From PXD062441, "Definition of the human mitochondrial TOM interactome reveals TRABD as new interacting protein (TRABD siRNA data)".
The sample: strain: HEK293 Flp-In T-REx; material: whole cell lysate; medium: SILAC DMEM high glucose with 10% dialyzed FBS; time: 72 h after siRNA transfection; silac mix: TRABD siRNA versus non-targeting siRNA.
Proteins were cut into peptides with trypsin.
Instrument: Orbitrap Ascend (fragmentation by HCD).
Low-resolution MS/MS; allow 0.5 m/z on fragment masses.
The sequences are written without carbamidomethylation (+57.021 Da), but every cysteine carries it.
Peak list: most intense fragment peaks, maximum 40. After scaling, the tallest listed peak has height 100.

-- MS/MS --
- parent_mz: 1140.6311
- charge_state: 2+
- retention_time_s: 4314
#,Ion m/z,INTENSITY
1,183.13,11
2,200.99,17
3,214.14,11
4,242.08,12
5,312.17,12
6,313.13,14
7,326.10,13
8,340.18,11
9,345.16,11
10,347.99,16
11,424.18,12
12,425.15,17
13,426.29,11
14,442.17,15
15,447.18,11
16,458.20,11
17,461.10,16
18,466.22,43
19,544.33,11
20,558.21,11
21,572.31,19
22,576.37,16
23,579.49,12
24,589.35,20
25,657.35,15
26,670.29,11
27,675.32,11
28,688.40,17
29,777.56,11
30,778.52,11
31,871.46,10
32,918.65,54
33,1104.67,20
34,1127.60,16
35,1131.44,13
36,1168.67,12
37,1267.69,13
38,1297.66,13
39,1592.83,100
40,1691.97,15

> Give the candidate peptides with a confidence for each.
- QLAEFVPLDYSVPIEIPTIK(+8) (secure, 99%)

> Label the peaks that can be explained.
- 214.14: a2
- 242.08: b2
- 313.13: b3
- 424.18: b4-H2O
- 425.15: b4-NH3
- 442.17: b4
- 466.22: y4
- 572.31: b5-NH3
- 579.49: y5
- 589.35: b5
- 670.29: b6-H2O
- 688.40: b6
- 918.65: y8
- 1104.67: y10
- 1131.44: prec-H2O(2+)
- 1267.69: y11
- 1592.83: y14
- 1691.97: y15

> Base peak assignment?
m/z 1592.83 represents y14, namely the last 14 residues (PLDYSVPIEIPTIK), charge 1+.

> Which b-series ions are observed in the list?
b2, b3, b4, b5 and b6.

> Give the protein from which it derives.
Large ribosomal subunit protein mL65 (MRPS30, Q9NP92), residues 246 to 265.

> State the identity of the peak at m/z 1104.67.
m/z 1104.67: y10, the last 10 residues (SVPIEIPTIK), charge 1+.